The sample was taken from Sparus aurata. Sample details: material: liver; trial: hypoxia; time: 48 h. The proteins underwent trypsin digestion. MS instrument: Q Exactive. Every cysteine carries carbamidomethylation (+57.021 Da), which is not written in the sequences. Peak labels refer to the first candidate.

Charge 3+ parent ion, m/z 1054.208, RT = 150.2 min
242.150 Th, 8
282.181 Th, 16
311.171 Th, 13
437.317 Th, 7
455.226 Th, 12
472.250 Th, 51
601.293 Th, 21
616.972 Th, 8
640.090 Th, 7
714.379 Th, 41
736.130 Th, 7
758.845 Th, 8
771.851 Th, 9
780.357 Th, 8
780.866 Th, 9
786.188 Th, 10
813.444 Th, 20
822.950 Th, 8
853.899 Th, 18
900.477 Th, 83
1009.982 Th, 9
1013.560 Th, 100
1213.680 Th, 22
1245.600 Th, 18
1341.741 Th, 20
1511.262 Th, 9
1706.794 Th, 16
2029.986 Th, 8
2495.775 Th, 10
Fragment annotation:
- 1013.560: y9+
- 900.477: y8+
- 472.250: y4+
- 714.379: y6+
- 1213.680: y11+
- 601.293: y5+
- 813.444: y7+
- 1341.741: y12+
- 853.899: b14++
- 1245.600: b10+
- 282.181: b3-H2O+
- 1706.794: b14+
- 455.226: y4-NH3+
- 771.851: b13-NH3++
- 242.150: internal-IQ
- 780.357: b13++
Best hit: VTVFQQNQHYAENFIQSIISVIEPAER
Reliability: fairly high
Monoisotopic mass: 3159.5989 Da; Cleavages seen: 11 of 26; From protein: Phosphoglucomutase 1 (efcab7, A0A671W698); Taxon: Sparus aurata; Measured neutral mass: 3159.602 Da; Stretches of unproven order: V1-Y10, A11-N13, S17-I18, P24-R27